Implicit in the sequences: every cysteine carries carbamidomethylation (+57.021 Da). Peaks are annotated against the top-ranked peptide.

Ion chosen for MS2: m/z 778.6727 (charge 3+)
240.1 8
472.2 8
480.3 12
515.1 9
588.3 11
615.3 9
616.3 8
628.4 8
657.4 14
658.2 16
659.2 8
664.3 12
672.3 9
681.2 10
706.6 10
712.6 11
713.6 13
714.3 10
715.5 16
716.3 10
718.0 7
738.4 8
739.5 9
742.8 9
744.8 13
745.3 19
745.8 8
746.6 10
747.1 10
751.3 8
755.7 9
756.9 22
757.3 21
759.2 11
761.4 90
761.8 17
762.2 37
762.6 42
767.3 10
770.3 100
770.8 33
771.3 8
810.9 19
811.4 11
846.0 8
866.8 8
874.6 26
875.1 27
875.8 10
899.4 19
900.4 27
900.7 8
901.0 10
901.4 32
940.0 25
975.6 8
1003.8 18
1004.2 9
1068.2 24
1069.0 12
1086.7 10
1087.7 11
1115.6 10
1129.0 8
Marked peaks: 681.2 b11++ | 715.5 b6 | 744.8 y12++ | 810.9 y13++ | 874.6 y14++
Shortlist:
  AEEQEQMEQEEQEGKVEQR - strong, 90%
Modifications: none
Formula: C92H148N28O41S
Error: -4.9 ppm
Intensity explained: 8%
Species: Prymnesium parvum
Order taken from the database: A1-E5, E8-E11, Q12-R19

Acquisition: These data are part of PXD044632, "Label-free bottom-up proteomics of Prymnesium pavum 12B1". organism=Prymnesium parvum. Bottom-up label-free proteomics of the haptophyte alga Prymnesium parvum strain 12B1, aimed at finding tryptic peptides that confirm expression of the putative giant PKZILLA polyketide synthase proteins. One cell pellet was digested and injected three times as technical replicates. Sample details: strain: 12B1; material: lyophilized cell pellet; extract: tryptic peptides (urea/SDS lysate). Protease: trypsin. Data were collected with CID fragmentation on Orbitrap Fusion. Fragments were measured at unit resolution, so match them within 0.5 m/z.